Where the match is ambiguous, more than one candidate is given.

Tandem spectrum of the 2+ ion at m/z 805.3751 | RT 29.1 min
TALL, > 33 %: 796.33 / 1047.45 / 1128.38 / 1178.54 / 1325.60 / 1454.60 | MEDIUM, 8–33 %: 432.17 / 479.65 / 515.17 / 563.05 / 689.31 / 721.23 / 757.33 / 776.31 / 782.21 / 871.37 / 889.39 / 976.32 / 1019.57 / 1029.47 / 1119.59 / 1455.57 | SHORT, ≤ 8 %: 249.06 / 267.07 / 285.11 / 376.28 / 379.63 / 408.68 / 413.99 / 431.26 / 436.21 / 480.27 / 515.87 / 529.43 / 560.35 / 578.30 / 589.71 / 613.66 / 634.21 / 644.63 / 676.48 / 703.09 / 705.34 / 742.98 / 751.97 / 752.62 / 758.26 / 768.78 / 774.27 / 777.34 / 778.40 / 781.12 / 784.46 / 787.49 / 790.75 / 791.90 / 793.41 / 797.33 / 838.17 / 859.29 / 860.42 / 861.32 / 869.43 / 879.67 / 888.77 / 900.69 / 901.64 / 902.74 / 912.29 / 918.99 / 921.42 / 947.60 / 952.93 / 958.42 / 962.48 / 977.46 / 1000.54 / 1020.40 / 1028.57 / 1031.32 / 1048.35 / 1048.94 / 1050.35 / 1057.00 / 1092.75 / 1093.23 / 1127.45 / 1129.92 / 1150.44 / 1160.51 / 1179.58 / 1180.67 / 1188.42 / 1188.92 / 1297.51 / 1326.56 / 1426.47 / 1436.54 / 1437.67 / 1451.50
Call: [TMT6plex]-SNEESISAMFEH [almost certain]
Formula: C65[13C]4H105N16[15N]O25S
Theoretical neutral mass: 1608.7293 Da
Mass error: +4.0 ppm
Intensity explained: 55%
Bonds covered: 10 of 11
Protein: Ribose-phosphate pyrophosphokinase (prs, P0A719)
Protein's organism: Escherichia coli
Peaks accounted for: y2-H2O (267.07) | y2 (285.11) | b2 (431.26) | y3 (432.17) | b3 (560.35) | y4 (563.05) | y5 (634.21) | b4 (689.31) | y6 (721.23) | b5 (776.31) | b5+i (777.34) | precursor-H2O^2 (796.33) | b6-H2O (871.37) | b6 (889.39) | y8 (921.42) | b7-H2O (958.42) | b7 (976.32) | b7+i (977.46) | a8 (1019.57) | b8-H2O (1029.47) | b8 (1047.45) | b8+i (1048.35) | y9 (1050.35) | b9-H2O (1160.51) | b9 (1178.54) | b10 (1325.60) | b10+i (1326.56) | b11-H2O (1436.54) | b11 (1454.60) | b11+i (1455.57)

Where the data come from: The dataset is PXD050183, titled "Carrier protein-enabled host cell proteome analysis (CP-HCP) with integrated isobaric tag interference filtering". Species sampled: Escherichia coli. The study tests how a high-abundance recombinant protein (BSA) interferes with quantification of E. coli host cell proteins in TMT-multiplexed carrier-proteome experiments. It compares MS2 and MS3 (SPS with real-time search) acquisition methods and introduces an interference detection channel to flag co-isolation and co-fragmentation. enzyme=trypsin. The instrument was Orbitrap Fusion, and the fragmentation method was CID. Fragment tolerance: 0.5 m/z.